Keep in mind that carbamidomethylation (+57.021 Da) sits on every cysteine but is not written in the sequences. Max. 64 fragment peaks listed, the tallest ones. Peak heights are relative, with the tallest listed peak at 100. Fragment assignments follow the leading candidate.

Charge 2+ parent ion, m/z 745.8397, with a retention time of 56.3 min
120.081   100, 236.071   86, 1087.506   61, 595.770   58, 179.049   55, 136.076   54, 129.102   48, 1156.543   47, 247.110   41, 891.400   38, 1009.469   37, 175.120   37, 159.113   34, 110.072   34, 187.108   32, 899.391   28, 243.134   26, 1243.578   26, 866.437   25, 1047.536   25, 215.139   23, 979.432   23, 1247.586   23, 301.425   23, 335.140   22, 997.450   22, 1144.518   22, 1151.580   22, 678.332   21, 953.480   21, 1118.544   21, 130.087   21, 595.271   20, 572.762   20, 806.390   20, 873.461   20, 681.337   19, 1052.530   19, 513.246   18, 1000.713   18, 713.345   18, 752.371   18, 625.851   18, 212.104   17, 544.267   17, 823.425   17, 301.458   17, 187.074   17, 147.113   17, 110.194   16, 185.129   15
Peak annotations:
120.081: imm F
236.071: y2
179.049: y1
1156.543: b11
1009.469: b10
110.072: imm H
335.140: y3
681.337: b6
513.246: b4
752.371: b7
Best hit: FLHDPAAAEGFVGC
Chance of being right: 0.99
Modified residues: only the fixed ones
Molecular formula: C67H95N17O20S
Monoisotopic mass: 1489.6660 Da
Intensity explained: 29%
Cleavages seen: 7 of 13
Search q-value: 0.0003
Protein: Methanethiol oxidase (selenbp1, Q6PHD9)
Species: Danio rerio
Measured neutral mass: 1489.665 Da

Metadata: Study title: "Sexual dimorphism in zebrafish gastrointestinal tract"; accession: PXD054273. Sample from Danio rerio. Sample details: material: gastrointestinal tract. Peptides were produced with trypsin as the protease. Spectra were acquired by HCD fragmentation; the instrument was Q Exactive HF.